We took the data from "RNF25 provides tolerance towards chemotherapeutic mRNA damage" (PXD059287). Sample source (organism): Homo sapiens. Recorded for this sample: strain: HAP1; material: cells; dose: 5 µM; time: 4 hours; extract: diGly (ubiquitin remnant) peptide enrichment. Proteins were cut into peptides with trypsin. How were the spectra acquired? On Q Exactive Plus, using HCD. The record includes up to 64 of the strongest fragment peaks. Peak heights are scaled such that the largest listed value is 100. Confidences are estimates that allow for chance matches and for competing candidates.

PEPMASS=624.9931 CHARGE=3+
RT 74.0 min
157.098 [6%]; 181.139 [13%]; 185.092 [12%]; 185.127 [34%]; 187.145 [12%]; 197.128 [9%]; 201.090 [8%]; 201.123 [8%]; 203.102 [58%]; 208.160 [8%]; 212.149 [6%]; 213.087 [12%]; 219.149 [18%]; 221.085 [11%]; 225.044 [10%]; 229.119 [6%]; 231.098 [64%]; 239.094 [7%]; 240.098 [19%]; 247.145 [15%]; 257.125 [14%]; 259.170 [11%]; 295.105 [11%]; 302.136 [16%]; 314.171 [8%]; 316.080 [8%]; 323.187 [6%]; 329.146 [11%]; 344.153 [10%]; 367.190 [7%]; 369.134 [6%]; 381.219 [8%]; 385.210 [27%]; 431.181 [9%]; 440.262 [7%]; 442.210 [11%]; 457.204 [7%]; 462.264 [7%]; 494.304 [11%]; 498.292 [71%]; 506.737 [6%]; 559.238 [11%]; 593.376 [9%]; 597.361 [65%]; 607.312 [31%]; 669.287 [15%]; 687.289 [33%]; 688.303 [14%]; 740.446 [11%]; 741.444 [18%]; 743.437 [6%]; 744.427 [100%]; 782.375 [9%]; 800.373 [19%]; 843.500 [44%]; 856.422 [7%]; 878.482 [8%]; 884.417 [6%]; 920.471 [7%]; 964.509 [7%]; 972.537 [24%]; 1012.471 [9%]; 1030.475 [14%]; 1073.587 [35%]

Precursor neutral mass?
From (m/z − 1.00728) × 3 we get 1871.957 Da.

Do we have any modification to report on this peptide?
Yes, namely a heavy SILAC label on R16.

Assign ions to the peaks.
185.127 y1 +R(+10.01), 314.171 y2 +E, 385.210 y3 +A, 498.292 y4 +L, 597.361 y5 +V, 744.427 y6 +F, 843.500 y7 +V, 972.537 y8 +E, 1073.587 y9 +T, 231.098 b2 +TE, 302.136 b3 +A, 431.181 b4 +E, 559.238 b5 +Q, 687.289 b6 +Q, 800.373 b7 +I, 1030.475 b9 +TE, 213.087 b2-H2O, 669.287 b6-H2O, 782.375 b7-H2O, 1012.471 b9-H2O, 203.102 a2, 201.090 int EA, 201.123 int EV-CO, 219.149 int VF-CO, 229.119 int EV, 247.145 int VF, 257.125 int QQ, 329.146 int AEQ, 457.204 int AEQQ

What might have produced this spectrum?
TEAEQQITEVFVLAER(+10.01)
ID confidence: 99%

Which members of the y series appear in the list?
y1, y2, y3, y4, y5, y6, y7, y8 and y9.

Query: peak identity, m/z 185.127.
You are looking at y1 at m/z 185.127, which corresponds to the last residue (R), charge 1+.

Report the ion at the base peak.
mz=744.427; ion=y6; description=the last 6 residues (FVLAER), charge 1+